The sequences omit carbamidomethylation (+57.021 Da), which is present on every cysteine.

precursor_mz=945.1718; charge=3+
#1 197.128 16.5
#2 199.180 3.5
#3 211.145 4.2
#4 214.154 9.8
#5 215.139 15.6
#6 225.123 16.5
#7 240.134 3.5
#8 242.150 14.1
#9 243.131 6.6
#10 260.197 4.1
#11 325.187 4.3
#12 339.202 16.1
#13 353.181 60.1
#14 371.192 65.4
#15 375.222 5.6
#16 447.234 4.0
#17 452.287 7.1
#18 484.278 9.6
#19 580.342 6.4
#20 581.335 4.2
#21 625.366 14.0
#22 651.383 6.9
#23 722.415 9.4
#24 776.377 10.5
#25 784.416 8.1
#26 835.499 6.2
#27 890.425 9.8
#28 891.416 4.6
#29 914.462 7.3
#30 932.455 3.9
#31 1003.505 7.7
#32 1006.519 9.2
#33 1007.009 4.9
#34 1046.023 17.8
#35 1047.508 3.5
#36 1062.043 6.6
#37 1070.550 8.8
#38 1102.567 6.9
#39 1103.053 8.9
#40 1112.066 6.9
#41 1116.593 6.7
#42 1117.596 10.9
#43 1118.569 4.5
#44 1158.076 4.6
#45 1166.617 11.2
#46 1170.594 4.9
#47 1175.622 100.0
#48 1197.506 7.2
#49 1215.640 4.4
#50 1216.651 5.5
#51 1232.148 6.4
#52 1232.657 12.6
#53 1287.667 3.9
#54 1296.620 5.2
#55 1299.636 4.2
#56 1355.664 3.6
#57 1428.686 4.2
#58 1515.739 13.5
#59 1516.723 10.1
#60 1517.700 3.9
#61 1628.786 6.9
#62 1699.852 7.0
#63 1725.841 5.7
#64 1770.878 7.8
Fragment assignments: 260.197: y2 +LK, 375.222: y3 +D, 625.366: y5 +HI, 914.462: y8 +SSD, 1170.594: y10 +KQ, 1299.636: y11 +E, 1428.686: y12 +E, 1515.739: y13 +S, 1628.786: y14 +I, 1699.852: y15 +A, 1770.878: y16 +A, 1006.519: y18++ +LQ, 1070.550: y19++ +Q, 1175.622: y21++ +PI, 1232.148: y22++ +I, 243.131: b2 +EI, 371.192: b3 +Q, 484.278: b4 +I, 581.335: b5 +P, 1287.667: b23++, 1062.043: y19-NH3++, 1118.569: y20-NH3++, 1166.617: y21-H2O++, 225.123: b2-H2O, 353.181: b3-H2O, 215.139: a2, 211.145: int(IP), 214.154: int(IQ-CO), 242.150: int(IQ), 339.202: int(QIP), 452.287: int(IQIP), 580.342: int(PIQLQ), 651.383: int(PIQLQA), 1232.657: y22++ 13C
Peptide: EIQIPIQLQAAISEEKQSSDHIDLK
Posterior probability: 0.99
PTMs: none
Precursor mass error: +2.4 ppm
Matched intensity: 70%
Bond coverage: 17 of 24
From protein: Glycosyltransferase (BATR1942_14760, A0ABM5M178)
Position in protein: 387-411
Protein's organism: Bacillus atrophaeus
Order not fixed by the main ion series: E1-I2, L8-Q9, K16-Q17, S18-D20, H21-I22, L24-K25
Likely co-fragmented peptide: GLSANTEVIINPTMNWK (2+, m/z 944.48): 447.234: y3, 776.377: y6, 890.425: y7, 1003.505: y8, 1116.593: y9

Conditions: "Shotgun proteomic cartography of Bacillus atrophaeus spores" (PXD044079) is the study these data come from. Origin (species): Bacillus atrophaeus ATCC 9372. The sample: strain: ATCC 9372; material: spores; extract: SDS-PAGE single band, trypsin digest. Cleaved with trypsin. Mass spectrometer used: Q Exactive HF.